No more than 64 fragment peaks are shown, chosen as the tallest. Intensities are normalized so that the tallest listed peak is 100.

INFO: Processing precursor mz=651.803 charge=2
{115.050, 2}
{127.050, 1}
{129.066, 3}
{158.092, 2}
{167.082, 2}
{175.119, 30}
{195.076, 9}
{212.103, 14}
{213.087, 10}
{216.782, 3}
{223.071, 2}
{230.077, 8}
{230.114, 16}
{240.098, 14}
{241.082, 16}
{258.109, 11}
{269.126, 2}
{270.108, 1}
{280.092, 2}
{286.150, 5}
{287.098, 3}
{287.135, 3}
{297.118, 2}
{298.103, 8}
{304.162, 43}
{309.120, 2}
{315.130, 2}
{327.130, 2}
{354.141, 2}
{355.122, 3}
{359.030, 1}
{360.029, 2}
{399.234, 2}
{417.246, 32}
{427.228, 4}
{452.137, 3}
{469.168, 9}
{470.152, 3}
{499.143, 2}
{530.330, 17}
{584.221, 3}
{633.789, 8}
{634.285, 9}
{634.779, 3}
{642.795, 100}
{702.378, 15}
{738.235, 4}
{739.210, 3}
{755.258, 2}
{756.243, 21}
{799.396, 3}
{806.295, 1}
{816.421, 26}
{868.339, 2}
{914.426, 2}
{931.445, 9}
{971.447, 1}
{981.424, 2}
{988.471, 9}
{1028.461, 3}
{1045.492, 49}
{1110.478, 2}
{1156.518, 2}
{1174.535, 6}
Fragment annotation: precursor-H2O²⁺ at 642.795; y9 at 1045.492; y2 at 304.162; y3 at 417.246; y1 at 175.119; y6 at 816.421; b7-NH3 at 756.243; y4 at 530.330; b2-NH3 at 241.082; a2 at 230.114; y5 at 702.378; b2-H2O at 240.098; b2 at 258.109; b5-H2O at 469.168; y7 at 931.445; y8 at 988.471; int(DN) at 230.077; b3-NH3 at 298.103; y10 at 1174.535; y2-H2O at 286.150; y6-NH3 at 799.396; b5-NH3 at 470.152; y9-NH3 at 1028.461; b4-NH3 at 355.122; a3 at 287.135; int(ND(+57.02)) at 287.098; y7-NH3 at 914.426; b3-H2O at 297.118; b7-H2O at 755.258; b10-H2O at 1110.478; y3-H2O at 399.234; b9-H2O at 981.424; y1-NH3 at 158.092; y10-H2O at 1156.518; b4-H2O at 354.141; b8-H2O at 868.339; int(GG) at 115.050; b3 at 315.130; y8-NH3 at 971.447
Peptide: QEGGDND(+57.02)LIER, favoured, 75%
Observed mass: 1301.591 Da

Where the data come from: The sample was taken from Homo sapiens. Enzyme used for proteolysis: trypsin. Acquisition: HCD on Q Exactive.